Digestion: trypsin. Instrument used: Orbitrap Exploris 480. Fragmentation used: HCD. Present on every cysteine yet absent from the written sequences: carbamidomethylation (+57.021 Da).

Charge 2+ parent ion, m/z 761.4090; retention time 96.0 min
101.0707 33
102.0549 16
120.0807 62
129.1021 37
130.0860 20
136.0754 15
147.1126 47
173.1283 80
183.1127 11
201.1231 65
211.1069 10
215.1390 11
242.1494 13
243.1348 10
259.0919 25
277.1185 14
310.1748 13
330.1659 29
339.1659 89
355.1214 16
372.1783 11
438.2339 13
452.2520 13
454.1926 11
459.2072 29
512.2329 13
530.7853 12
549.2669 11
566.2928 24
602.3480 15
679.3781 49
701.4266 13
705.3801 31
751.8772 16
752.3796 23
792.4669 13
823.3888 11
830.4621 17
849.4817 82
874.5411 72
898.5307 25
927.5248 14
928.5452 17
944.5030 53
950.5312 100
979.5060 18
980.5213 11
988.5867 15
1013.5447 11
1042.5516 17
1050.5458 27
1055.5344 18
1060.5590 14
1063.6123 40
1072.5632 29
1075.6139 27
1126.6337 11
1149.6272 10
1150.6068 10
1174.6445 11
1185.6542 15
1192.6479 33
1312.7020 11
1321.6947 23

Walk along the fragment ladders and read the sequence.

From precursor m/z 761.4090 and charge 2+, the neutral mass comes to 1520.803 Da.

y ions: C-terminus first, starting mass water plus a proton (19.018):
y1 147.1126: +128.0948 = K
y2 310.1748: +163.0622 = Y
y3 438.2339: +128.0591 = Q
y4 566.2928: +128.0589 = Q
y5 679.3781: +113.0853 = L/I
y6 792.4669: +113.0888 = L/I
y7 849.4817: +57.0148 = G
y8 950.5312: +101.0495 = T
y9 1063.6123: +113.0811 = L/I
y10 1192.6479: +129.0356 = E
y11 1321.6947: +129.0468 = E
What is left from the last y ion to MH+: 200.12 = perhaps L/I + S, or T + V (order unknown)

b ions: N-terminus first, starting mass one proton (1.007):
b2 201.1231: +200.1158 = perhaps L/I + S, or T + V (order unknown)
b3 330.1659: +129.0428 = E
b4 459.2072: +129.0413 = E

So far the sequence reads {200.1158}EELTGLLQQYK, with masses in place of the unread parts. L stands for leucine or isoleucine, which have the same mass.

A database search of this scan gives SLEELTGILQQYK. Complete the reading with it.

200.1158 = SL (calculated 200.116)
Total: 1520.809 Da calculated, 1520.803 Da from the precursor.

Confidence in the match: 99%
Explained peaks: 101.0707: immonium Q; 102.0549: immonium E; 129.1021: y_1-H2O+; 130.0860: y_1-NH3+; 136.0754: immonium Y; 147.1126: y_1+; 173.1283: a_2+; 183.1127: b_2-H2O+; 201.1231: b_2+; 215.1390: LT internal; 242.1494: LQ internal; 243.1348: LE internal; 259.0919: EE internal; 310.1748: y_2+; 330.1659: b_3+; 372.1783: LEE internal; 438.2339: y_3+; 459.2072: b_4+; 549.2669: y_4-NH3+; 566.2928: y_4+; 679.3781: y_5+; 792.4669: y_6+; 849.4817: y_7+; 950.5312: y_8+; 1063.6123: y_9+; 1174.6445: y_10-H2O+; 1192.6479: y_10+; 1321.6947: y_11+